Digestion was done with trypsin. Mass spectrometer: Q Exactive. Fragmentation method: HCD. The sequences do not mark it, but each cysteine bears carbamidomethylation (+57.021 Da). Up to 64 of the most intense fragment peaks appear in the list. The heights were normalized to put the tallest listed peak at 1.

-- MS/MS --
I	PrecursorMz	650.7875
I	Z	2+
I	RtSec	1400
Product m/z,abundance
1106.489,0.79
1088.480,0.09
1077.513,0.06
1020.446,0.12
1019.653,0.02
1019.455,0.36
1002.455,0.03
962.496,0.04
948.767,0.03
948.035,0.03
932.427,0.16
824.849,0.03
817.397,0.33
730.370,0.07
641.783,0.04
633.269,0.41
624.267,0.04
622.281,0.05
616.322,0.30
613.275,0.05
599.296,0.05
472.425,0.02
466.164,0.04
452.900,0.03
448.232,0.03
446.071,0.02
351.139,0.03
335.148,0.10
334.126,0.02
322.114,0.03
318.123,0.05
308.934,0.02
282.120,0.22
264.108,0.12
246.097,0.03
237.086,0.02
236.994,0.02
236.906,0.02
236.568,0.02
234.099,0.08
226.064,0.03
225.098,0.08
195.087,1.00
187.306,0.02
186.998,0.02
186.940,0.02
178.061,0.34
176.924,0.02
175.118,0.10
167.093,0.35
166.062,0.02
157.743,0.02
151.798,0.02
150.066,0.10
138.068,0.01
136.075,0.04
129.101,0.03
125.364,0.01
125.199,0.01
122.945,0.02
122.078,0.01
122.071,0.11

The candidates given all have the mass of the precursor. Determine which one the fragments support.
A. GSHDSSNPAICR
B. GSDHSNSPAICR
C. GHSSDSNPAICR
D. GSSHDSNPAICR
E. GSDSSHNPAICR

Which one? C, GHSSDSNPAICR.

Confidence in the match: secure, 99%
What each peak is: b2 (195.087), y10 (1106.489), y9 (1019.455), a2 (167.093), y7 (817.397), y5 (616.322), b3 (282.120), y8 (932.427), b3-H2O (264.108), y1 (175.118), y2 (335.148), y10-H2O (1088.480), int(HS) (225.098), y6 (730.370), y11-H2O²⁺ (613.275), y2-NH3 (318.123), y11²⁺ (622.281), y5-NH3 (599.296), p-H2O²⁺ (641.783), b5-H2O (466.164), y3 (448.232), b4-H2O (351.139), b7-H2O²⁺ (334.126)